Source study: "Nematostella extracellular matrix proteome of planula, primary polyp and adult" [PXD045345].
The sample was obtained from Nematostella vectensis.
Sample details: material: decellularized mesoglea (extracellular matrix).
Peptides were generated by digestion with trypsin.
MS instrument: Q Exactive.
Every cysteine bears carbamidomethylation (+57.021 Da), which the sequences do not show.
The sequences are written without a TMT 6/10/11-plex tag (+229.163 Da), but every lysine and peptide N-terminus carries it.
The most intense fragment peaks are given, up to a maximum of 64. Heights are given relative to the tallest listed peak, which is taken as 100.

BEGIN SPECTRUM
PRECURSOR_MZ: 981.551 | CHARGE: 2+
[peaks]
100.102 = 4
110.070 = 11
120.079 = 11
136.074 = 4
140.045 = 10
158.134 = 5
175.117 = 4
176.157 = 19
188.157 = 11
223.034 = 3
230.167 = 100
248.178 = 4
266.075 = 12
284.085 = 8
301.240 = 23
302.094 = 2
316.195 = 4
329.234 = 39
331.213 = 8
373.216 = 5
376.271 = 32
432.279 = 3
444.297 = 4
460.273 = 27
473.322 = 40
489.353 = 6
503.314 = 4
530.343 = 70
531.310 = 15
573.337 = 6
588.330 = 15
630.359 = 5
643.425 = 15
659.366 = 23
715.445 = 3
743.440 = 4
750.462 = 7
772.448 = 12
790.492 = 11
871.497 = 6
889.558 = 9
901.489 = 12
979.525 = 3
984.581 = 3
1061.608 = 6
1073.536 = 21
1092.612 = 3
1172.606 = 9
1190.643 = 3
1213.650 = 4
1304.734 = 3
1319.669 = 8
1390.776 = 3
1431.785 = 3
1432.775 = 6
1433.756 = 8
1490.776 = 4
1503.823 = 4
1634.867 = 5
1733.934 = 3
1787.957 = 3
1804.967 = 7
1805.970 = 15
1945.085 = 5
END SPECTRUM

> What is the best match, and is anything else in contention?
VMAGALEGDVFIGPK (secure)

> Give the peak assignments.
230.167 -> tag ion; 530.343 -> y3; 473.322 -> y2; 329.234 -> b1; 376.271 -> y1; 460.273 -> b2; 301.240 -> a1; 659.366 -> b5; 1073.536 -> b9; 643.425 -> y4; 588.330 -> b4; 531.310 -> b3; 901.489 -> b7; 772.448 -> b6; 120.079 -> F immonium; 790.492 -> y5; 1172.606 -> b10; 889.558 -> y6; 284.085 -> int EGD-H2O; 1319.669 -> b11; 1061.608 -> y8; 503.314 -> a3; 432.279 -> a2; 1190.643 -> y9; 1431.785 -> y12; 302.094 -> int EGD

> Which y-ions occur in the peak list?
y1, y2, y3, y4, y5, y6, y8, y9 and y12.

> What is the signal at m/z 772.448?
The peak at m/z 772.448 is the ion b6, which here means the first 6 residues (VMAGAL), charge 1+.

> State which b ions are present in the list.
b1, b2, b3, b4, b5, b6, b7, b9, b10 and b11.